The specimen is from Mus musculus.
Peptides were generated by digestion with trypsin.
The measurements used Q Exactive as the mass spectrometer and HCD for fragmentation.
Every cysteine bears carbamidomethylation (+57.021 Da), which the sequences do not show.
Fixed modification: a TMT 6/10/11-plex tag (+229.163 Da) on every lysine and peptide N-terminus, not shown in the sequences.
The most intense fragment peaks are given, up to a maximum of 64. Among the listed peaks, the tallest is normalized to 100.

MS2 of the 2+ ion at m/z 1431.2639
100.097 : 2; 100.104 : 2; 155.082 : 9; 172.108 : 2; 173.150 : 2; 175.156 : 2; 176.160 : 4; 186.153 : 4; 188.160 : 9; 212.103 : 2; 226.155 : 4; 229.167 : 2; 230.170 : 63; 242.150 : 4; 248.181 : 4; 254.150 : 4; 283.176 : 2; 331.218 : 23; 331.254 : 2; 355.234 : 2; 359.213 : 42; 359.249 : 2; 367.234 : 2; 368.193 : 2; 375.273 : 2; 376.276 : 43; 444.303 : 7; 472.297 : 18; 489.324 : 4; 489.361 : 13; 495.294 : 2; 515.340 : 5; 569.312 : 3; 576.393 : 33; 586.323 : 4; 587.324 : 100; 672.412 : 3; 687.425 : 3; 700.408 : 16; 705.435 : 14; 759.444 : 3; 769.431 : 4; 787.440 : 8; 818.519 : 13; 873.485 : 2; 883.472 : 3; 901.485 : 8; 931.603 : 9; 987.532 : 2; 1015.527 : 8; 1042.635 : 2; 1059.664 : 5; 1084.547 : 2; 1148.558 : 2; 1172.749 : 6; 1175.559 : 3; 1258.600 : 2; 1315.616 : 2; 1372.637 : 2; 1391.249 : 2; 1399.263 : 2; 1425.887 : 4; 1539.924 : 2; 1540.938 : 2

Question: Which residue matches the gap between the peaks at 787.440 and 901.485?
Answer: The observed gap, 114.045, agrees with the residue mass of asparagine (N), 114.043.

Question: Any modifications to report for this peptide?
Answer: Yes, the peptide carries oxidation on M9.

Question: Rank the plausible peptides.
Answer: ELDLSNNCM[Oxidation]GGPGVLQLLESLK (prob. 99%)

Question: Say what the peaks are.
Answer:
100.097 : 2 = ?; 100.104 : 2 = ?; 155.082 : 9 = int(GP); 172.108 : 2 = ?; 173.150 : 2 = ?; 175.156 : 2 = ?; 176.160 : 4 = ?; 186.153 : 4 = ?; 188.160 : 9 = ?; 212.103 : 2 = int(GGP); 226.155 : 4 = ?; 229.167 : 2 = ?; 230.170 : 63 = intact tag; 242.150 : 4 = int(LQ); 248.181 : 4 = ?; 254.150 : 4 = int(PGV); 283.176 : 2 = ?; 331.218 : 23 = a_1; 331.254 : 2 = ?; 355.234 : 2 = int(LQL); 359.213 : 42 = b_1; 359.249 : 2 = y_1-NH3; 367.234 : 2 = int(PGVL); 368.193 : 2 = ?; 375.273 : 2 = ?; 376.276 : 43 = y_1; 444.303 : 7 = a_2; 472.297 : 18 = b_2; 489.324 : 4 = ?; 489.361 : 13 = y_2; 495.294 : 2 = int(PGVLQ); 515.340 : 5 = ?; 569.312 : 3 = b_3-H2O; 576.393 : 33 = y_3; 586.323 : 4 = ?; 587.324 : 100 = b_3; 672.412 : 3 = a_4; 687.425 : 3 = y_4-H2O; 700.408 : 16 = b_4; 705.435 : 14 = y_4; 759.444 : 3 = a_5; 769.431 : 4 = b_5-H2O; 787.440 : 8 = b_5; 818.519 : 13 = y_5; 873.485 : 2 = a_6; 883.472 : 3 = b_6-H2O; 901.485 : 8 = b_6; 931.603 : 9 = y_6; 987.532 : 2 = a_7; 1015.527 : 8 = b_7; 1042.635 : 2 = y_7-NH3; 1059.664 : 5 = y_7; 1084.547 : 2 = ?; 1148.558 : 2 = ?; 1172.749 : 6 = y_8; 1175.559 : 3 = b_8; 1258.600 : 2 = b_9-CH4SO; 1315.616 : 2 = b_10-CH4SO; 1372.637 : 2 = b_11-CH4SO; 1391.249 : 2 = ?; 1399.263 : 2 = parent-CH4SO++; 1425.887 : 4 = y_11; 1539.924 : 2 = y_13; 1540.938 : 2 = y_13 13C